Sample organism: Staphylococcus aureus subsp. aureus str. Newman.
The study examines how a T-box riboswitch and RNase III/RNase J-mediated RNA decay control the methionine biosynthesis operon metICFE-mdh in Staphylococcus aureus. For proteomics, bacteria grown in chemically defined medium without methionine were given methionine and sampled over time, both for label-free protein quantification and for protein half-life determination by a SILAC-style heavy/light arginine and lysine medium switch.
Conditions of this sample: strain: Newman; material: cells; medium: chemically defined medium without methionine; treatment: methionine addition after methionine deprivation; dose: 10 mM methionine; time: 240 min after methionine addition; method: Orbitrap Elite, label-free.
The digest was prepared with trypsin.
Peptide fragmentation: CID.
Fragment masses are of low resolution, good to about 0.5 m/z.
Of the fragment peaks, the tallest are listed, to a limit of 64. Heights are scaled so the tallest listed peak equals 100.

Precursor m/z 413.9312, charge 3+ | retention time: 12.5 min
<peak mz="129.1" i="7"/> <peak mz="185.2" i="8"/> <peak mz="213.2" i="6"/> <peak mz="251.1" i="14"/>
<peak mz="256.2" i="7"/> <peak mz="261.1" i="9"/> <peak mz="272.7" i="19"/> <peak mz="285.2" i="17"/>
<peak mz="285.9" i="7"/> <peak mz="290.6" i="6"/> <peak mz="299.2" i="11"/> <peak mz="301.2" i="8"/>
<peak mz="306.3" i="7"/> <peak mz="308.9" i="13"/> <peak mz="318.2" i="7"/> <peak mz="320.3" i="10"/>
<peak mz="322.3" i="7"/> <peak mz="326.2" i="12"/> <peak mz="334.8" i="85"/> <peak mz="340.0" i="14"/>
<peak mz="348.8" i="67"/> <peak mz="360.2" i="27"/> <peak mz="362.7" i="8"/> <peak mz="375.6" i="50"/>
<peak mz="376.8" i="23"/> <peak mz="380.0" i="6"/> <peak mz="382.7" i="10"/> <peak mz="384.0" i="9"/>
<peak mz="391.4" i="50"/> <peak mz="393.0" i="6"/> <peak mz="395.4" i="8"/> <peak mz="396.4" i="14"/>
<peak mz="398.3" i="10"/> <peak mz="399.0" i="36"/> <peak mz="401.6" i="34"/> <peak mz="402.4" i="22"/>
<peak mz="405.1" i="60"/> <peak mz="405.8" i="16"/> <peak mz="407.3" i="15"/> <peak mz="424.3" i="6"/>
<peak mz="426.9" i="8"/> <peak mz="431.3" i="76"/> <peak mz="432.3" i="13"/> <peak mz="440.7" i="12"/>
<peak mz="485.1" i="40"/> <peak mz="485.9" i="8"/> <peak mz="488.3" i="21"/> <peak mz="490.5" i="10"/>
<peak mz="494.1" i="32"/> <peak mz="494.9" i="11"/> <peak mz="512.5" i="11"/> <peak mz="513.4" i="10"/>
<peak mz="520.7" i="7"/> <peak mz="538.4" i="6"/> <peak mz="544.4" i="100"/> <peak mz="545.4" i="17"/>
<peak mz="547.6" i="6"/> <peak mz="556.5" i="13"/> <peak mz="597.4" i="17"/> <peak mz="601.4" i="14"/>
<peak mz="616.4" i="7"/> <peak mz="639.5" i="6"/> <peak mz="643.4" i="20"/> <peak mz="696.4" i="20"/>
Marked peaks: 261.1 is y2; 360.2 is y3; 431.3 is y4; 544.4 is y5; 272.7 is y5²⁺; 643.4 is y6; 322.3 is y6²⁺; 597.4 is b5; 299.2 is b5²⁺; 696.4 is b6; 348.8 is b6²⁺; 405.1 is b7²⁺; 440.7 is b8²⁺; 490.5 is b9²⁺; 547.6 is b10²⁺; 129.1 is y1-H2O; 396.4 is b7-H2O²⁺; 538.4 is b10-H2O²⁺; 432.3 is y4+i; 545.4 is y5+i
Suggested sequence: SKK(cam)PVVLAVNK 0.30; alternatively SK(cam)KPVVLAVNK 0.25; alternatively (cam)-SKKPVVLAVNK 0.10
These differ only in where the modification sits.
Neutral mass: 1238.772 Da